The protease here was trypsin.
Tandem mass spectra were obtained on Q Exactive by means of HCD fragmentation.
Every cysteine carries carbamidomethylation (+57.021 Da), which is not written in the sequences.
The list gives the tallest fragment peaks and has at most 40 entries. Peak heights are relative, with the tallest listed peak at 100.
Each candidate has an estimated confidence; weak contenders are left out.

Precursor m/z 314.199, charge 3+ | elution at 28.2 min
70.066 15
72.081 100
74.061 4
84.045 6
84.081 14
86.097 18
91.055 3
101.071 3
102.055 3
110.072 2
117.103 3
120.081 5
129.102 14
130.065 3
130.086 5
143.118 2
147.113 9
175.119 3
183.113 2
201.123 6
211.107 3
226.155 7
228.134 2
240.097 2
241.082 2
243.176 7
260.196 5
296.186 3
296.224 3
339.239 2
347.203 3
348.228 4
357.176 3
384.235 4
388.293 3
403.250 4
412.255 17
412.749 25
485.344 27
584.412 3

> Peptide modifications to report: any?
The answer is no.

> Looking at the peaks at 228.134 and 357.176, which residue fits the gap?
For a gap of 129.042, the match is glutamate (E), with residue mass 129.043.

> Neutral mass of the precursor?
First m/z − 1.00728, then × 3: 939.575 Da.

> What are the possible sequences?
1. VQEVPKLK, 99%

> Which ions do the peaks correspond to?
70.07 [immonium P], 72.08 [immonium V], 74.06 [y1²⁺], 84.05 [immonium E-H2O], 84.08 [immonium K-NH3], 86.10 [immonium L/I], 101.07 [immonium Q], 102.06 [immonium E], 129.10 [y1-H2O], 130.09 [y1-NH3], 147.11 [y1], 211.11 [b2-NH3], 226.16 [int(PK)], 228.13 [b2], 243.18 [y4²⁺], 260.20 [y2], 339.24 [int(PKL)], 348.23 [y6-H2O²⁺], 357.18 [b3], 388.29 [y3], 412.26 [y7-H2O²⁺], 412.75 [y7-NH3²⁺], 485.34 [y4], 584.41 [y5]